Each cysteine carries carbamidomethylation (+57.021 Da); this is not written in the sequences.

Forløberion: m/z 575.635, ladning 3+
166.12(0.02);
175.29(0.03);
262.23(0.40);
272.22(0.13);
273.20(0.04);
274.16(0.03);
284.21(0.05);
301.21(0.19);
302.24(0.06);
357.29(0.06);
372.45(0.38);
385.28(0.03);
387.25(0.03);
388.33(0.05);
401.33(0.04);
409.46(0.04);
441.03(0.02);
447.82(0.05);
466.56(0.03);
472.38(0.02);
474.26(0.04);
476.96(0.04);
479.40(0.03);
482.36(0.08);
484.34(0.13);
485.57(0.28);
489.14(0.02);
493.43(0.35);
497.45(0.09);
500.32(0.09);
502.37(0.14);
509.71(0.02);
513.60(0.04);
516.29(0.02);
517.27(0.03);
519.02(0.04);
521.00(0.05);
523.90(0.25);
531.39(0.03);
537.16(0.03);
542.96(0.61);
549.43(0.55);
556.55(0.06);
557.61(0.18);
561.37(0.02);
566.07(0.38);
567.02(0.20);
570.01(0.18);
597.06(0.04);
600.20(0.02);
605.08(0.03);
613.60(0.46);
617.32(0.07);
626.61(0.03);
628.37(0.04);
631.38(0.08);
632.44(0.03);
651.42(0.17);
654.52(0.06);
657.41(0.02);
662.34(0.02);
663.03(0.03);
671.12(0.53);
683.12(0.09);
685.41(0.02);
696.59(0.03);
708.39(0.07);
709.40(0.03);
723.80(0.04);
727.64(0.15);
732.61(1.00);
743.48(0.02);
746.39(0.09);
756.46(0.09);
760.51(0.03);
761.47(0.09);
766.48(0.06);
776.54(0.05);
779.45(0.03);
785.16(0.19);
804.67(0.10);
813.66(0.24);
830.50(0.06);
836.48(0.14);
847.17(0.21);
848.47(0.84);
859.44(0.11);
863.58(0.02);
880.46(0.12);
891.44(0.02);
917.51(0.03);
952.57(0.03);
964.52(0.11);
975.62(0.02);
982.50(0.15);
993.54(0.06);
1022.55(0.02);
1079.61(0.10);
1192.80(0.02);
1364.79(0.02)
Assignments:
y1	175.29
y2	262.23
y4	474.26
y6	743.48
y6^2	372.45
y9^2	521.00
y10^2	549.43
y11^2	613.60
y12^2	671.12
y13^2	727.64
y14^2	785.16
y14^3	523.90
y15^2	813.66
y15^3	542.96
b3	272.22
b4	385.28
b5	500.32
b6	628.37
b7	685.41
b8	756.46
b10	982.50
b12^2	626.61
b14^2	732.61
y10-H2O	1079.61
y15-H2O^2	804.67
b5-H2O	482.36
b9-NH3	836.48
b10-H2O	964.52
y8^2 or y13^3	485.57
prec-H2O^3	570.01
Best candidate: VGDLDKGAPELRPDSR
Chance of being right: 99%
Mods: none
Molecular formula: C72H121N23O26
Calculated monoisotopic mass: 1723.8853 Da
Intensity explained: 55%
Bonds covered: 12 of 15
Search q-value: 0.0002
Order not fixed by the main ion series: P9-E10, L11-R12, P13-D14

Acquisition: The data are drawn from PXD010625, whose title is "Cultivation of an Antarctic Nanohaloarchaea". Proteolysis: trypsin. Mass spectrometer: Orbitrap Fusion Lumos. The fragment scans are low resolution (about ±0.5 m/z).